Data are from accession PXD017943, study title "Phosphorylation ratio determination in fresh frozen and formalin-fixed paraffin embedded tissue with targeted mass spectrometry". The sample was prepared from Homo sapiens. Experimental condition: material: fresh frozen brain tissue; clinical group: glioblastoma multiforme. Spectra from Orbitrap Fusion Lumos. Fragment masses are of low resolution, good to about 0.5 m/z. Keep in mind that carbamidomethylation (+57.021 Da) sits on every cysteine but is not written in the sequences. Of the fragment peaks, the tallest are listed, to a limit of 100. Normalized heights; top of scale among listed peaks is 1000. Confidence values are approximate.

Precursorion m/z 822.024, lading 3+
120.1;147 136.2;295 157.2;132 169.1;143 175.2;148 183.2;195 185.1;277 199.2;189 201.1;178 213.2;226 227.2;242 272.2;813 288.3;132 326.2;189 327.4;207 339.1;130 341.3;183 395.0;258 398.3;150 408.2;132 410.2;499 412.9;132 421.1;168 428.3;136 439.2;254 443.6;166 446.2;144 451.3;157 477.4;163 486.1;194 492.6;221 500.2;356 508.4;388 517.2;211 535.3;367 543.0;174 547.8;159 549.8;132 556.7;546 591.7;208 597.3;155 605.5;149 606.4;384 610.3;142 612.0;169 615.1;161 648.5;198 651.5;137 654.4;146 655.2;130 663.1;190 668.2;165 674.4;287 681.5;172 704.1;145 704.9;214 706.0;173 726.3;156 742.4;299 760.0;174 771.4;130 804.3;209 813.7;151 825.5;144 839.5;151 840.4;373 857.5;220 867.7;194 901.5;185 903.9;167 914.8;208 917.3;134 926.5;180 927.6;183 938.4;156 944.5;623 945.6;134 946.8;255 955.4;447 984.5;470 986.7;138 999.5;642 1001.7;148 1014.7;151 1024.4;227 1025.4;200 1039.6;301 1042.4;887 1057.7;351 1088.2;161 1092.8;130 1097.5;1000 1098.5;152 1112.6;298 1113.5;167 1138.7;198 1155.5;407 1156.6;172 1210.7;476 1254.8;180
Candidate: GRLT[Phospho]PS[Phospho]PDIIVLSDNEASS[Phospho]PR 95%
Modified residues: phosphorylation on T4, phosphorylation on S6 and phosphorylation on S19; Chemical formula: C94H161N28O43P3; Calculated mass: 2463.0485 Da; Explained intensity: 46%; Protein: Transcriptional repressor p66-beta (GATAD2B, Q8WXI9); Location: 117-137; Protein's organism: Homo sapiens; Precursor neutral mass: 2463.050 Da
Assignments:
mz,ion
157.2,y1-H2O
175.2,y1
272.2,y2
327.4,b3
341.3,y3-H3PO4
410.2,b4-H3PO4
428.3,y4-H3PO4
439.2,y3
500.2,b9-H3PO4++
508.4,b4
597.3,y5
663.1,b12-H3PO4++
674.4,b6-H3PO4
726.3,y6
742.4,y7-H3PO4
771.4,b7-H3PO4
840.4,y7
857.5,y8-H3PO4
944.5,y9-H3PO4
945.6,y9-H3PO4 isotope
955.4,y8
984.5,b8
999.5,b9-H3PO4
1042.4,y9
1088.2,b19-H2O++
1097.5,b9
1098.5,b9 isotope
1112.6,b10-H3PO4
1113.5,b10-H3PO4 isotope
1155.5,y10
1156.6,y10 isotope
1210.7,b10